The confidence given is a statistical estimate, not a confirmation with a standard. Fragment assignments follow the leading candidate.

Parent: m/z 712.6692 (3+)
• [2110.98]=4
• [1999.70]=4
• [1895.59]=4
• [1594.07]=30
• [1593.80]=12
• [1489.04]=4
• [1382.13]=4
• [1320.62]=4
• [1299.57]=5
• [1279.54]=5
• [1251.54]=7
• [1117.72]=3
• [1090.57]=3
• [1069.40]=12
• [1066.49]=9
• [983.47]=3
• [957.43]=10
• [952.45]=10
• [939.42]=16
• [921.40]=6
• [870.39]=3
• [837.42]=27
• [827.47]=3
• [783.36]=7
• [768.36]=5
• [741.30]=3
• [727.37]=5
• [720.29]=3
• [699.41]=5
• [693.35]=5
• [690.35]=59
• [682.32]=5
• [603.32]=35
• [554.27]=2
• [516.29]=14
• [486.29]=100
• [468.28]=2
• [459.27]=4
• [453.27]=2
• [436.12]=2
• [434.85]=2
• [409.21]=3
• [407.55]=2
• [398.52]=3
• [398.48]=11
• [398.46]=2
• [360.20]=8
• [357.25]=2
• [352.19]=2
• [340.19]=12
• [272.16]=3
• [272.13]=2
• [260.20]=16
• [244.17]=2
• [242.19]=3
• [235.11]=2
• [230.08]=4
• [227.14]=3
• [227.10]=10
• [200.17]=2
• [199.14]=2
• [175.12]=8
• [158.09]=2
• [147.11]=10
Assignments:
  175.12 y1 +R
  360.20 y3 +AN
  459.27 y4 +V
  516.29 y5 +G
  603.32 y6 +S
  690.35 y7 +S
  837.42 y8 +F
  952.45 y9 +D
  1066.49 y10 +N
  272.16 b2 +[+57.0215]-LT
  682.32 b6
  783.36 b7 +T
  870.39 b8 +S
  957.43 b9 +S
  1299.57 b12 +IND
  158.09 y1-NH3
  272.13 y2-NH3
  939.42 b9-H2O
  244.17 a2
  230.08 int. ND
  235.11 int. FS
Top candidate: [+57.0215]-LTGSHETSSINDFSSGVANR
Probability correct: 65%

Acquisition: The sample comes from Schistosoma mansoni. For digestion, trypsin was used. The instrument used was Q Exactive HF.